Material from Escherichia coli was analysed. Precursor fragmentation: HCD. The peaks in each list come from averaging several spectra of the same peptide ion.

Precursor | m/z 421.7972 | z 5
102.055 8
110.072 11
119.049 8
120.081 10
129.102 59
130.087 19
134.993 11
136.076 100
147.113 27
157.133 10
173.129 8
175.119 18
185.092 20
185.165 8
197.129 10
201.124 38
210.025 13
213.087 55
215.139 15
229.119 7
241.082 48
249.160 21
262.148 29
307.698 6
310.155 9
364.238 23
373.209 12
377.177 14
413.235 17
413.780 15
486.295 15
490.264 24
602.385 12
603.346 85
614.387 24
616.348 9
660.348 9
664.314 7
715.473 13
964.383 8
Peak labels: 147.113 -> y1; 262.148 -> y2; 377.177 -> y3; 310.155 -> y6^2; 964.383 -> y9; 664.314 -> y12^2; 129.102 -> y1-H2O; 130.087 -> y1-NH3; 249.160 -> a2; 364.238 -> HII internal; 110.072 -> imm H; 136.076 -> imm Y
Proposed sequence: YLSGYGHHIIDDDGGKDDK
Conf.: fairly high
Elemental formula: C91H133N25O33 | Explained intensity: 38% | Bonds covered: 6 of 18 | Residues whose order the peaks leave open: Y1-H7, H8-I10, G14-K16